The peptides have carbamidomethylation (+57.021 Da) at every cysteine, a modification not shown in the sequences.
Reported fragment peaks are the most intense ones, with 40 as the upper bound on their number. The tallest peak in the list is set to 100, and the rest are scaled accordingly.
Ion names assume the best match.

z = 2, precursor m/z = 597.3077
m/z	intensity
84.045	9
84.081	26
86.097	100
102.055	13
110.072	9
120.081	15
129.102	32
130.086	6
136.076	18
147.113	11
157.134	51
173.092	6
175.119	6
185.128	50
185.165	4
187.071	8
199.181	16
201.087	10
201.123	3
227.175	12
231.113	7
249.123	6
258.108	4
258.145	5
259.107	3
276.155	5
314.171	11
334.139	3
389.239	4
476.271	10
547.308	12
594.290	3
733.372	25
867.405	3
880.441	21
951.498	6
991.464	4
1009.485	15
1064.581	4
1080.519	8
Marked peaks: 84.045 immonium E-H2O; 84.081 immonium K-NH3; 86.097 immonium L/I; 102.055 immonium E; 120.081 immonium F; 129.102 y1-H2O; 130.086 y1-NH3; 147.113 y1; 157.134 a2; 173.092 internal-AE-CO; 185.128 b2; 187.071 internal-GE; 201.087 internal-AE; 201.123 internal-SL; 258.108 internal-GEA; 258.145 y2-H2O; 276.155 y2; 314.171 b3; 334.139 internal-EFG; 389.239 y3; 476.271 y4; 547.308 y5; 733.372 y7; 880.441 y8; 991.464 y9-H2O; 1009.485 y9; 1080.519 y10
Match: LAEFGEASLEK, 0.99
Bond coverage: 9 of 10; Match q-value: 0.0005; Protein match: HEAT repeat domain-containing protein (HA285_03595, A0A7J4MVB2); Precursor neutral mass: 1192.601 Da; Stretches of unproven order: G5-E6

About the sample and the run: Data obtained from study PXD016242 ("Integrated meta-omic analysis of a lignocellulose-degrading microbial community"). Experimental condition: organism: SEM1b microbial consortium (Ruminiclostridium thermocellum, Coprothermobacter proteolyticus, Methanothermobacter thermautotrophicus and others); material: cells from culture; medium: spruce cellulose medium; time: 13 h. The protease used was trypsin. Acquisition details: instrument Q Exactive, fragmentation HCD.